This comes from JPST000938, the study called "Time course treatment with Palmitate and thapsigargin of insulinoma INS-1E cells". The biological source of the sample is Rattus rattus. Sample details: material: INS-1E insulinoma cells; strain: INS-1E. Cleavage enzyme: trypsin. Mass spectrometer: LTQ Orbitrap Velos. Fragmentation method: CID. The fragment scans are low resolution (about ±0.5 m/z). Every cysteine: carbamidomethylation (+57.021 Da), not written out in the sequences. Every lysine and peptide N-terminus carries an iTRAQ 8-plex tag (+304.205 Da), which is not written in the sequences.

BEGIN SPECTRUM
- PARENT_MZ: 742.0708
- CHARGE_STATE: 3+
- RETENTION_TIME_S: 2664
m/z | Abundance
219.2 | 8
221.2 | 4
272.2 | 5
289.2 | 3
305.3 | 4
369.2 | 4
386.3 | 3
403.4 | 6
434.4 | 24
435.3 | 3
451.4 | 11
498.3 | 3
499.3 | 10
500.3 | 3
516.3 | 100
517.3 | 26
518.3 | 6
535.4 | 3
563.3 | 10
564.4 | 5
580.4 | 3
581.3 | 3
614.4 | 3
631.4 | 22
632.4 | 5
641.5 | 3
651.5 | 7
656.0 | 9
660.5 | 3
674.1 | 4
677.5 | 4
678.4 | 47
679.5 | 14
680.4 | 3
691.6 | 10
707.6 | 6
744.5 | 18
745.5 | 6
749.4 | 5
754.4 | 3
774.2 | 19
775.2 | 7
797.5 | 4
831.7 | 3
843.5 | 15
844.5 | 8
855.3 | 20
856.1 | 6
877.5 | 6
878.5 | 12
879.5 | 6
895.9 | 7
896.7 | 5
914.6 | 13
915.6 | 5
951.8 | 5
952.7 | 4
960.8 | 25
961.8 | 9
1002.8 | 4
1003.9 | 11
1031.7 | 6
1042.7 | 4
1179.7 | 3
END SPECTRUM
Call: EEDAEKAVIDLNNR (confident)
Theoretical neutral mass: 2223.1956 Da
Precursor mass error: -2.3 ppm
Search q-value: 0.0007
From protein: U2 small nuclear RNA auxiliary factor 1 (U2af1, A0A8I5ZV21)
Observed mass: 2223.191 Da
Peak assignments: 272.2: y2-NH3, 289.2: y2, 386.3: y3-NH3, 403.4: y3, 434.4: b1, 435.3: b1 isotope, 499.3: y4-NH3, 500.3: y4-NH3 isotope, 516.3: y4, 517.3: y4 isotope, 535.4: a2, 563.3: b2, 564.4: b2 isotope, 631.4: y5, 632.4: y5 isotope, 656.0: b6++, 660.5: b3-H2O, 674.1: y9++, 678.4: b3, 679.5: b3 isotope, 691.6: b7++, 744.5: y6, 745.5: y6 isotope, 749.4: b4, 774.2: y11++, 797.5: b9++, 831.7: y12++, 843.5: y7, 844.5: y7 isotope, 855.3: b10++, 878.5: b5, 879.5: b5 isotope, 914.6: y8, 915.6: y8 isotope